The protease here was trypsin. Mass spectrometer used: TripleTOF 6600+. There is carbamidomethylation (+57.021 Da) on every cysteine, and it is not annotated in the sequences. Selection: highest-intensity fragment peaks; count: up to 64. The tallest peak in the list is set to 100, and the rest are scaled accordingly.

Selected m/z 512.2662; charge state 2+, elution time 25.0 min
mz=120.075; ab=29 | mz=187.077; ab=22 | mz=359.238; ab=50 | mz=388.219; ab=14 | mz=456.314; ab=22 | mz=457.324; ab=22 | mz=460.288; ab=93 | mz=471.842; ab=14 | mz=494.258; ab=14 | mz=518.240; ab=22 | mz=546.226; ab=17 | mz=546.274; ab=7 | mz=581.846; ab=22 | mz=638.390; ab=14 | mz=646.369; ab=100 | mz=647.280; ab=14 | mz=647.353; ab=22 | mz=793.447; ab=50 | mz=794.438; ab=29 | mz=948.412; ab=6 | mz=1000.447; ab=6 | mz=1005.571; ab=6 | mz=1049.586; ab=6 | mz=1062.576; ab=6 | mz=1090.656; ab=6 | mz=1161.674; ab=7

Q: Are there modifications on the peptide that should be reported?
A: No, there is none to report.

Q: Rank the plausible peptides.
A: ETFWTAIR
Confidence: high

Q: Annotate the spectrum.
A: y5+ at 646.37, y4+ at 460.29, y3+ at 359.24, y6+ at 793.45, b4-H2O+ at 546.23, y6-H2O++ at 388.22, b5-H2O+ at 647.28

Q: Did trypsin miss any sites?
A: No, none.

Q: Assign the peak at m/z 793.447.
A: It is y6+ at m/z 793.447: the last 6 residues (FWTAIR), charge 1+.

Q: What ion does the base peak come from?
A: m/z 646.369 is due to y5+, that is, the last 5 residues (WTAIR), charge 1+.